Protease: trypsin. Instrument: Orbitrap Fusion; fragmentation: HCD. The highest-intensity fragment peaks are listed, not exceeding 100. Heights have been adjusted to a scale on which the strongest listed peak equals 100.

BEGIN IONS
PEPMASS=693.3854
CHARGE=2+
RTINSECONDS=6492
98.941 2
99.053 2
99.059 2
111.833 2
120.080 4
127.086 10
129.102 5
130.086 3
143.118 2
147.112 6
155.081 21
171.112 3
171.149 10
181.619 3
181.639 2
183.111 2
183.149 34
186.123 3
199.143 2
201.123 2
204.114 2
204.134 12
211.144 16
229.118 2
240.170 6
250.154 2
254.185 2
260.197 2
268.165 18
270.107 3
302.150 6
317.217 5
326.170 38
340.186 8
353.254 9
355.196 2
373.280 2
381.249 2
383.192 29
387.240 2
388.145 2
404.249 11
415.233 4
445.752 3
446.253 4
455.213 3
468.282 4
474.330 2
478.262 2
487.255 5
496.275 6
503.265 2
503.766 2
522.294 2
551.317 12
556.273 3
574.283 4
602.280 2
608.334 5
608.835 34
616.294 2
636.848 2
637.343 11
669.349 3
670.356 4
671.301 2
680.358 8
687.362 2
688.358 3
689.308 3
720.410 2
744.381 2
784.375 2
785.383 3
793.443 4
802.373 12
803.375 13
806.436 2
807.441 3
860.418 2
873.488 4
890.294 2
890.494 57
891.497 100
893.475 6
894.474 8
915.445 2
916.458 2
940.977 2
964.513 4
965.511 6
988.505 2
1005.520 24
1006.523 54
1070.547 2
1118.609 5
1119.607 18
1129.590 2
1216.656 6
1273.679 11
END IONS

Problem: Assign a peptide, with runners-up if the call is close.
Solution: IGPLDPLEFSLGK
Confidence: 99%

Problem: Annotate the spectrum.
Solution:
immonium F	120.080
y1-H2O	129.102
y1-NH3	130.086
a2	143.118
y1	147.112
b2	171.112
y2-H2O	186.123
y2	204.134
a3	240.170
b3-H2O	250.154
b3	268.165
y3	317.217
internal PLD	326.170
internal PLE	340.186
a4	353.254
b4	381.249
internal GPLD	383.192
y4	404.249
y8²⁺	445.752
internal DPLE	455.213
a5	468.282
b5-H2O	478.262
internal PLEF	487.255
b5	496.275
y9²⁺	503.265
y5	551.317
internal PLEFS	574.283
y11²⁺	608.334
y12²⁺	636.848
y6	680.358
y7	793.443
y8	890.494
b9-H2O	964.513
y9-NH3	988.505
y9	1005.520
y10	1118.609
Probable second peptide in the scan: VVPGFLGGSADLASSNMTLLK, 3+, precursor 693.04. Ions: b2 199.143, y2 260.197, y3 373.280, y4 474.330, y7 806.436, y8 893.475